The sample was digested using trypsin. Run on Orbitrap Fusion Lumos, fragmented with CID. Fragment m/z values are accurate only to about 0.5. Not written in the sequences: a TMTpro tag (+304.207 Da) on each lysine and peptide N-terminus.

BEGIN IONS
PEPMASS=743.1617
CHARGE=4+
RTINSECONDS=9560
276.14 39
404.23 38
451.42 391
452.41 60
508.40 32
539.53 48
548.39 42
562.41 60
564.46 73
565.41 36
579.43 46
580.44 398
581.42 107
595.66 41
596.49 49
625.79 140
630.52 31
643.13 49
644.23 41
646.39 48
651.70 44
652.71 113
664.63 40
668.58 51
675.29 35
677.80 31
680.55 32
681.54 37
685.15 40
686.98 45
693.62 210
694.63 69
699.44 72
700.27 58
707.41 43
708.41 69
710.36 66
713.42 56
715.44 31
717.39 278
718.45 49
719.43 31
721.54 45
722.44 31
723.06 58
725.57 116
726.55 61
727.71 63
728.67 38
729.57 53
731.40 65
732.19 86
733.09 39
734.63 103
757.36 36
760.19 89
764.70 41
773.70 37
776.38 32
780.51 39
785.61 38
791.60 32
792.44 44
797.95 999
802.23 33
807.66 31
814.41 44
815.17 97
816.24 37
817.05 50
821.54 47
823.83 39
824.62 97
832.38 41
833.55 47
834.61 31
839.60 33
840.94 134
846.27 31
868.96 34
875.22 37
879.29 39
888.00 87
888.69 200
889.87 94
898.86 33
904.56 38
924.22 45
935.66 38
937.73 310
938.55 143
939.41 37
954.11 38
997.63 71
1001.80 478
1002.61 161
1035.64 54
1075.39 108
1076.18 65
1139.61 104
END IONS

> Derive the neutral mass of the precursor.
Mass (neutral) 2968.618 Da, computed as (m/z − 1.00728) × 4.

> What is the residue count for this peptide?
20 residues long.

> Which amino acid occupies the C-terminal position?
Lysine, i.e. K.

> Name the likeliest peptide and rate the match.
AVSPELFHVIDDFVQFQLEK - 0.99

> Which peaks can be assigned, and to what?
451.42 → y1+
452.41 → y1+ 13C
580.44 → y2+
581.42 → y2+ 13C
693.62 → y3+
694.63 → y3+ 13C
821.54 → y4+
888.00 → b13++
937.73 → b14++
1001.80 → b15++
1075.39 → b16++